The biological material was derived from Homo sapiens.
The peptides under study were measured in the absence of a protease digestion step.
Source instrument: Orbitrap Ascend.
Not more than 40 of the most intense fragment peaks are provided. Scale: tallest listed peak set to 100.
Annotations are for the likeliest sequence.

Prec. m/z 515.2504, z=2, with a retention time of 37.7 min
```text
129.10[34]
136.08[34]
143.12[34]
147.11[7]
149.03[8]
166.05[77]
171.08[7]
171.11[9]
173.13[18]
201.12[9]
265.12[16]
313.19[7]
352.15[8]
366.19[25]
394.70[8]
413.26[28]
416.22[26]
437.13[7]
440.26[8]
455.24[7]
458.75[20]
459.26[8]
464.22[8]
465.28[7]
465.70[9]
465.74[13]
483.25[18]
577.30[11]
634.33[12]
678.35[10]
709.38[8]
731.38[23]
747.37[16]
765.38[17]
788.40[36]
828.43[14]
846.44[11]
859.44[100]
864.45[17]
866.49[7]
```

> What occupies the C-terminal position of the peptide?
M, that is, methionine.

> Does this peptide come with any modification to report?
The answer is yes: oxidation on M9.

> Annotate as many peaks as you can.
166.05 y1 +M[Oxidation]; 265.12 y2 +V; 352.15 y3 +S; 464.22 b4; 577.30 b5 +L; 678.35 b6 +T; 765.38 b7 +S; 864.45 b8 +V; 201.12 y2-CH4SO; 747.37 b7-H2O; 846.44 b8-H2O; 483.25 prec-CH4SO²⁺; 136.08 Imm-Y

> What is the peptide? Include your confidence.
  YGKDLTSVM[Oxidation] (prob. 99%)

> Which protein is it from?
Spectrin beta chain, non-erythrocytic 1 (SPTBN1, Q01082), residues 666 to 674.

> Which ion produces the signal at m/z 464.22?
m/z 464.22 represents b4, namely the first 4 residues (YGKD), charge 1+.